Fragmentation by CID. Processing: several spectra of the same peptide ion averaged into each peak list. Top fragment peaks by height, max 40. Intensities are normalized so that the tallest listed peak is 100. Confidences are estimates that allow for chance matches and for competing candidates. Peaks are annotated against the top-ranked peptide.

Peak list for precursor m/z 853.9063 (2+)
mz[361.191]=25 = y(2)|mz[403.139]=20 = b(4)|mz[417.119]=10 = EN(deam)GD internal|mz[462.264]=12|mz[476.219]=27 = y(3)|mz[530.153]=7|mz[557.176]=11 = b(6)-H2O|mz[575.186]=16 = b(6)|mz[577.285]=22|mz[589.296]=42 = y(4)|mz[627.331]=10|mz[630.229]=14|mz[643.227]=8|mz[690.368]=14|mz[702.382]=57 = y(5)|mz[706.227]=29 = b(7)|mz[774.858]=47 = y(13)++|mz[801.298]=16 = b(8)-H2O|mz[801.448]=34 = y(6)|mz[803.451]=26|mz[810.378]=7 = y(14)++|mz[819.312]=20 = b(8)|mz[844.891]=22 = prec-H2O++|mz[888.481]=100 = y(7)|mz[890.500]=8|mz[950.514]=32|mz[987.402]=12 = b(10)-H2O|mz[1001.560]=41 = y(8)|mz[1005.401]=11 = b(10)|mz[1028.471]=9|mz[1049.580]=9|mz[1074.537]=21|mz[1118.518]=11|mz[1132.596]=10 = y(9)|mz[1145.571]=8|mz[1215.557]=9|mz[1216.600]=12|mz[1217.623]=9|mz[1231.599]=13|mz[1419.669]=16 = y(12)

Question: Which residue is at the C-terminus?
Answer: Residue: arginine (R).

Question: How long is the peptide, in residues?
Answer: Length: 15 residues.

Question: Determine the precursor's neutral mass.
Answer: A neutral mass of 1705.798 Da follows from (m/z − 1.00728) × 2.

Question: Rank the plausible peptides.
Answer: SAEN(deam)GDMLSVLLDWR
Conf.: 0.99

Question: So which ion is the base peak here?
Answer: The ion y(7) accounts for m/z 888.481: the last 7 residues (SVLLDWR), charge 1+.